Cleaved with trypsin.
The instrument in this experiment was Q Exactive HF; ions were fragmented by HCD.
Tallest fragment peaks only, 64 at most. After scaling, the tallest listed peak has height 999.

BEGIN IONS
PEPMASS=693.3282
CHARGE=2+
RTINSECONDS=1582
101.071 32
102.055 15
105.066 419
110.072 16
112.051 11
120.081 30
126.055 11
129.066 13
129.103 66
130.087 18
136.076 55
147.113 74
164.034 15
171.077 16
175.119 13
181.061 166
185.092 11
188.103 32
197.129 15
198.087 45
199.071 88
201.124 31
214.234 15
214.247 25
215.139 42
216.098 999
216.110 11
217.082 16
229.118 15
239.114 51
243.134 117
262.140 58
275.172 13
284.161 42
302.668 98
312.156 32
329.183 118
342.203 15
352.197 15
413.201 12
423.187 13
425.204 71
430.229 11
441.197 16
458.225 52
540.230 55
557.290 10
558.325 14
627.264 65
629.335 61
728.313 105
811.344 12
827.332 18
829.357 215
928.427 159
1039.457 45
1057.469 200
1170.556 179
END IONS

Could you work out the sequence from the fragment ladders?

Since the precursor at m/z 693.3282 has charge 2+, its neutral mass is 1384.642 Da.

The y series goes from the C-terminus, and its starting value is water plus a proton (19.018):
y1 147.113: +128.095 = K
y2 262.140: +115.027 = D
y3 425.204: +163.064 = Y
y4 540.230: +115.026 = D
y5 627.264: +87.034 = S
y6 728.313: +101.049 = T
y7 829.357: +101.044 = T
y8 928.427: +99.070 = V
y9 1057.469: +129.042 = E
y10 1170.556: +113.087 = L/I
From the final y ion to the whole peptide (MH+): 215.09 = possibly N + T, or Q + S (order not shown)

b-ion ladder, read starting at the N-terminus, from a single proton (1.007):
b2 216.098: +215.091 = possibly N + T, or Q + S (order not shown)
b3 329.183: +113.085 = L/I
b4 458.225: +129.042 = E
b5 557.290: +99.065 = V

Result: [215.091]LEVTTSDYDK, incomplete where a mass is shown. Mass does not tell L from I, so L stands for either.

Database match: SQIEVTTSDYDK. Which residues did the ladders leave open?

215.091 Da is SQ, whose residues add up to 215.091.
Total: 1384.636 Da calculated, 1384.642 Da from the precursor.

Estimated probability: 99%
Peak assignments: 101.071 = imm. Q, 102.055 = imm. E, 129.103 = y1-H2O, 130.087 = y1-NH3, 136.076 = imm. Y, 147.113 = y1, 188.103 = a2, 198.087 = b2-H2O, 199.071 = b2-NH3, 201.124 = int VT, 215.139 = int IE-CO, 216.098 = b2, 229.118 = int EV, 243.134 = int IE, 262.140 = y2, 312.156 = b3-NH3, 329.183 = b3, 342.203 = int IEV, 425.204 = y3, 430.229 = a4, 441.197 = b4-NH3, 458.225 = b4, 540.230 = y4, 557.290 = b5, 627.264 = y5, 728.313 = y6, 811.344 = y7-H2O, 829.357 = y7, 928.427 = y8, 1039.457 = y9-H2O, 1057.469 = y9, 1170.556 = y10